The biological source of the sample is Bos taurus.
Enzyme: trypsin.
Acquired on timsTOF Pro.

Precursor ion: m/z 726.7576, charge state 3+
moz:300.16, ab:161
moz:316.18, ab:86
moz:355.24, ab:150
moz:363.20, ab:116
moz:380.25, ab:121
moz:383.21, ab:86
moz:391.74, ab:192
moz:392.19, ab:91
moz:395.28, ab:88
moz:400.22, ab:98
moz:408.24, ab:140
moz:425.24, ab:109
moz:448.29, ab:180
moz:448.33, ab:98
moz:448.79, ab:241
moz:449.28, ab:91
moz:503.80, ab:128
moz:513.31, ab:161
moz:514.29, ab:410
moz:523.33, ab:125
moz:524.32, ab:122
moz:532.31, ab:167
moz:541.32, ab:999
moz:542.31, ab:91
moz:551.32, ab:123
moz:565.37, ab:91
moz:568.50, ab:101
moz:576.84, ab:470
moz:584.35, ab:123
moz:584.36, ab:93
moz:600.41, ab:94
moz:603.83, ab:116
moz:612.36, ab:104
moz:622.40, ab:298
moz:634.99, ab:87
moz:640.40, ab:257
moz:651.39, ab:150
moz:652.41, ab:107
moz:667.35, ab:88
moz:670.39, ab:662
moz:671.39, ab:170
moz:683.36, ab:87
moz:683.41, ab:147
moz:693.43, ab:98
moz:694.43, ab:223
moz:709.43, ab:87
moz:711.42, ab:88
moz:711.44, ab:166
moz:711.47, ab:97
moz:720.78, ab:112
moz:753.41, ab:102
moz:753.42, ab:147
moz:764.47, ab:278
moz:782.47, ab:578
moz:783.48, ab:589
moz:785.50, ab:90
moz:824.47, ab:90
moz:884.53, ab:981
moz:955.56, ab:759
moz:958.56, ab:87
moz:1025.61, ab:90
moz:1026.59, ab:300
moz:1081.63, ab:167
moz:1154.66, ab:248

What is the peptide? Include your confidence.
QLSIVVAALEGAAATLRPVADL (prob. 0.99)

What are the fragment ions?
y8 at 884.53, y9 at 955.56, y6 at 670.39, y7 at 783.48, b8 at 782.47, y5 at 514.29, y10 at 1026.59, b6-H2O at 622.40, b8-H2O at 764.47, b6 at 640.40, y12 at 1154.66, b7-NH3 at 694.43, b11 at 1081.63, b7 at 711.44, y3-H2O at 300.16, b5-H2O at 523.33, b5-NH3 at 524.32, b4-NH3 at 425.24, b7-H2O at 693.43, b17-NH3++ at 824.47, y21++ at 1025.61

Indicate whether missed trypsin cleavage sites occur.
Missed cleavages: none.

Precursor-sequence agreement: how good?
We calculate m/z 726.7546, so the error is +4.1 ppm.